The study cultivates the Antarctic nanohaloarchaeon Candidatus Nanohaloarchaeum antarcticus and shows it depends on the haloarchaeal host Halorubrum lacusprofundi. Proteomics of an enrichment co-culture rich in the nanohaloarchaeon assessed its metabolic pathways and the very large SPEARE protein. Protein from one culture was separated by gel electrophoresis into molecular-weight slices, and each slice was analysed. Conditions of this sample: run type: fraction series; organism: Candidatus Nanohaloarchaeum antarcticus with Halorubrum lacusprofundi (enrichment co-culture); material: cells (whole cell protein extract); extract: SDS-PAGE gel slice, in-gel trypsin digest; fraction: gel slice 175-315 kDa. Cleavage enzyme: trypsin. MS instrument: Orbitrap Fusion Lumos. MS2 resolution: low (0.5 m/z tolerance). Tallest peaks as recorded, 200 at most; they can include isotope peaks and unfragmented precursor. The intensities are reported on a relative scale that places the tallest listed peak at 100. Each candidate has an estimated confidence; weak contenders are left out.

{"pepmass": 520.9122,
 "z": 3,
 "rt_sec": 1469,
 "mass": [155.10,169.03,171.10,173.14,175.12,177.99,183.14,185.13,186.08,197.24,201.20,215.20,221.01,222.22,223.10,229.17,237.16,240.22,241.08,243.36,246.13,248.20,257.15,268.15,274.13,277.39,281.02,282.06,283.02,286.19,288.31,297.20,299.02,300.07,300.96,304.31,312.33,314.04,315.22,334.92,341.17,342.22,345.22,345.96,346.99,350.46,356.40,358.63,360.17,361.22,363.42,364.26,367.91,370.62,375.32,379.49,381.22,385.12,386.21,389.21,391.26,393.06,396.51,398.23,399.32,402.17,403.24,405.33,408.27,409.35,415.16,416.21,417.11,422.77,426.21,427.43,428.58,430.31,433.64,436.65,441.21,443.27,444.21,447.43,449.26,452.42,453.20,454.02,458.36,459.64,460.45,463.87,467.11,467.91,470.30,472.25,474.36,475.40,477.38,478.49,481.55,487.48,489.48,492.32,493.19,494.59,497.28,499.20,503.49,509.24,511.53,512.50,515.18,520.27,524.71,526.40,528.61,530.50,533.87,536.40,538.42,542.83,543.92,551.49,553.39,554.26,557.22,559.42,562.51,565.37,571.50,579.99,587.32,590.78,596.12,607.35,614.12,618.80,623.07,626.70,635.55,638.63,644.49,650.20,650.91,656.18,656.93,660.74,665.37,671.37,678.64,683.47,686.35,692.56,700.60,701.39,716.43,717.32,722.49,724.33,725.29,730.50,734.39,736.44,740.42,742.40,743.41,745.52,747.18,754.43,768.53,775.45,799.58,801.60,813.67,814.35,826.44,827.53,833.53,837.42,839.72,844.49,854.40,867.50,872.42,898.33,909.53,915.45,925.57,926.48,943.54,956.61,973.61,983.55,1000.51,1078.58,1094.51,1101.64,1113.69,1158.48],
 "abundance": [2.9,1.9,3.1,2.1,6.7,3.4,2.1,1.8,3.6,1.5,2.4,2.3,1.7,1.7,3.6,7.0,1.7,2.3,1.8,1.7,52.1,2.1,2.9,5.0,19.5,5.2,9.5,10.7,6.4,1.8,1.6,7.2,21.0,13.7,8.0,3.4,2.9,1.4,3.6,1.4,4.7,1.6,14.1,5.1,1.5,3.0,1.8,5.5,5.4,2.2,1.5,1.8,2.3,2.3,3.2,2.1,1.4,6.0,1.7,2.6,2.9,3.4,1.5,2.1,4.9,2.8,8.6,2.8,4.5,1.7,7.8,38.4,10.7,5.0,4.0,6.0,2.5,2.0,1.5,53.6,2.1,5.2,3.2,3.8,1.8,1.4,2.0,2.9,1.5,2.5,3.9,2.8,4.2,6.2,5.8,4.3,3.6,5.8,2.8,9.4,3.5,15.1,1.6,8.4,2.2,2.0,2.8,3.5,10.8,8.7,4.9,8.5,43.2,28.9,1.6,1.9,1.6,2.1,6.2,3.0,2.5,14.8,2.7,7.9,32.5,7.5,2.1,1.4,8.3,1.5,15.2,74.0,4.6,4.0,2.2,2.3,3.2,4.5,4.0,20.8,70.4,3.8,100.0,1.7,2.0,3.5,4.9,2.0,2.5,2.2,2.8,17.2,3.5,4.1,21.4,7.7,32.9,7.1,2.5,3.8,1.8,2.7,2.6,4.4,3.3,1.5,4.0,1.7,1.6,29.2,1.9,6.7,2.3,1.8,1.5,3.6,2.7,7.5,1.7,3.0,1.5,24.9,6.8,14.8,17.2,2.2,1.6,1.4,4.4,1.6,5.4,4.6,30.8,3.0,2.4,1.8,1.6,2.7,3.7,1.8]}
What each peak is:
175.12 → y1 +R
345.22 → y3 +GL
416.21 → y4 +A
553.39 → y5 +H
716.43 → y6 +Y
844.49 → y7 +Q
973.61 → y8 +E
487.48 → y8^2
1101.64 → y9 +Q
579.99 → y10^2 +G
644.49 → y11^2 +E
274.13 → b2 +C[Carbamidomethyl]L
403.24 → b3 +E
478.49 → y8-H2O^2
635.55 → y11-H2O^2
246.13 → a2
515.18 → p-H2O^3
417.11 → y4 isotope
554.26 → y5 isotope
Putative IDs: {"C[Carbamidomethyl]LEGQEQYHAGLR": "secure"}
Modifications: carbamidomethylation on C1
Calculated mass: 1559.7151 Da
Precursor mass error: -0.2 ppm
Matched intensity: 41%
Backbone bonds with an ion: 10 of 12
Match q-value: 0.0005
Observed mass: 1559.715 Da
Stretches of unproven order: C1-L2, G11-L12